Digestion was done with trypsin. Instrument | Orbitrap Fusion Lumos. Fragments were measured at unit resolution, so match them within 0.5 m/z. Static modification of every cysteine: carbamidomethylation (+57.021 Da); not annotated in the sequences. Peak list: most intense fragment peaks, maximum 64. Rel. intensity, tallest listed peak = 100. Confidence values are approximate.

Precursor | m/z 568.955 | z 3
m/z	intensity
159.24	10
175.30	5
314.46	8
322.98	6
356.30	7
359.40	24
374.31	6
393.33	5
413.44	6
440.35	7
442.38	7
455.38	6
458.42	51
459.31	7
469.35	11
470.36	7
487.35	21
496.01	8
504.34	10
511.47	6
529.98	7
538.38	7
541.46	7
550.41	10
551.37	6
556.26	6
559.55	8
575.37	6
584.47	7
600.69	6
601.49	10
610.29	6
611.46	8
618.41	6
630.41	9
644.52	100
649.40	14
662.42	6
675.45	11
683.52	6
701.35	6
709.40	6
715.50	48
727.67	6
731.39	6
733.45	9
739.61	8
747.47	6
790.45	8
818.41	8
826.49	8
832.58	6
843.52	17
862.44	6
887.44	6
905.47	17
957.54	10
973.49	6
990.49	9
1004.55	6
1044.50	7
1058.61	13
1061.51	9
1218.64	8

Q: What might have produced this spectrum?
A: ATSNICTNQAWVALR
Certainty: firm

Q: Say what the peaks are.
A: 159.24 immonium W, 175.30 y(1), 356.30 b(4)-H2O, 359.40 y(3), 374.31 b(4), 440.35 y(4)-H2O, 458.42 y(4), 469.35 b(5)-H2O, 487.35 b(5), 529.98 y(9)^2, 630.41 b(6)-NH3, 644.52 y(5), 709.40 b(13)^2, 715.50 y(6), 731.39 b(7)-NH3, 826.49 y(7)-NH3, 843.52 y(7), 862.44 b(8), 957.54 y(8), 973.49 b(9)-NH3, 990.49 b(9), 1044.50 b(10)-NH3, 1058.61 y(9), 1061.51 b(10), 1218.64 y(10)

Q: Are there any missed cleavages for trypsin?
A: Zero.